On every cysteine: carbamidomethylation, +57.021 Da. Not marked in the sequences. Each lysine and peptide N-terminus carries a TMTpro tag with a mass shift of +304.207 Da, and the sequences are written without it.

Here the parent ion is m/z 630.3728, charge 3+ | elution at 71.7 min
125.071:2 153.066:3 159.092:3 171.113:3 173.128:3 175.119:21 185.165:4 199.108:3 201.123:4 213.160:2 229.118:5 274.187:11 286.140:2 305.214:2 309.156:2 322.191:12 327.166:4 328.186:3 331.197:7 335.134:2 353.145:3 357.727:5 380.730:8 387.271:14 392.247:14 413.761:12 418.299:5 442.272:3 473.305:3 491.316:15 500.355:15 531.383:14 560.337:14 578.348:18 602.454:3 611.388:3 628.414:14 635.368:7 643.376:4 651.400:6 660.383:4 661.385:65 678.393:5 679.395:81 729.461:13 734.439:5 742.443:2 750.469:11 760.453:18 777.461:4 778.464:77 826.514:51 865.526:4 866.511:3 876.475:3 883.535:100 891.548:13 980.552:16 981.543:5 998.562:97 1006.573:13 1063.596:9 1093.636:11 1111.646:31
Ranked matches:
  SVSTVIDGPTQILVR: confident
Mods: only the fixed ones | Molecular formula: C77[13C]7H146N20[15N]2O26 | Monoisotopic mass: 1888.0954 Da | Organism: Mus musculus | Measured neutral mass: 1888.097 Da | Termini: one end was not made by the enzyme | Order not shown by the fragments: none
Assigned peaks:
175.12 → y1 +R
274.19 → y2 +V
387.27 → y3 +L
500.36 → y4 +I
628.41 → y5 +Q
729.46 → y6 +T
826.51 → y7 +P
413.76 → y7^2+
883.54 → y8 +G
442.27 → y8^2+
998.56 → y9 +D
1111.65 → y10 +I
392.25 → b1 +S
491.32 → b2 +V
578.35 → b3 +S
679.40 → b4 +T
778.46 → b5 +V
891.55 → b6 +I
1006.57 → b7 +D
1063.60 → b8 +G
611.39 → y5-NH3
865.53 → y8-H2O
866.51 → y8-NH3
980.55 → y9-H2O
981.54 → y9-NH3
1093.64 → y10-H2O
473.31 → b2-H2O
560.34 → b3-H2O
661.39 → b4-H2O
760.45 → b5-H2O
651.40 → a4
750.47 → a5
171.11 → int(PT-CO)
173.13 → int(TV-CO)
185.17 → int(VI-CO)
199.11 → int(PT)
201.12 → int(TV)
213.16 → int(VI)
229.12 → int(ID)
286.14 → int(IDG)
309.16 → int(PTQ-H2O)
327.17 → int(PTQ)
328.19 → int(VID)
305.21 → cleaved tag

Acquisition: The analysed material came from Mus musculus. Conditions of this sample: extract: streptavidin-enriched biotinylated proteins; fraction: fraction 8. The protein sample was treated with trypsin for digestion. Which fragmentation method? HCD.